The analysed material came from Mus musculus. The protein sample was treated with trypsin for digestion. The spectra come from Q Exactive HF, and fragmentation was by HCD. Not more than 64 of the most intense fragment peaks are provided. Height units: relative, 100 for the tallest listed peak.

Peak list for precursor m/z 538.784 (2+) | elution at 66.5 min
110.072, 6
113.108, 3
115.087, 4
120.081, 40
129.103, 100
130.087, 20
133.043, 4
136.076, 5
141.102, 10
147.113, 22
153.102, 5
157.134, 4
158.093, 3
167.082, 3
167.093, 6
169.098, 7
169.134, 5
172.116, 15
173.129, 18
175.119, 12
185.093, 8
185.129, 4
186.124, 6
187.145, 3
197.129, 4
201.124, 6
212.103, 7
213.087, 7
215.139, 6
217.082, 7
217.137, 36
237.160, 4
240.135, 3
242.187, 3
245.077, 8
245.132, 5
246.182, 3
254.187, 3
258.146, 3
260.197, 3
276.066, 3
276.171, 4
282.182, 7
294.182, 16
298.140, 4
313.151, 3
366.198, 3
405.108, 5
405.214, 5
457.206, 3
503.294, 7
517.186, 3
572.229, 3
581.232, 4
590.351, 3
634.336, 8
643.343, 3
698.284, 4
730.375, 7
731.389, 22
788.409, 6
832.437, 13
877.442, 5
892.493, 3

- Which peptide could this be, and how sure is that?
  1) MITPMNTIR (confidence 0.99)

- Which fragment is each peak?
  y1-NH3 at 158.093, y1 at 175.119, a2 at 217.137, b2 at 245.132, y6^2 at 366.198, y4 at 503.294, y5 at 634.336, y6 at 731.389, y7 at 832.437

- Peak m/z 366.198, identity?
  Identity of m/z 366.198: y6^2 - the last 6 residues (PMNTIR), charge 2+.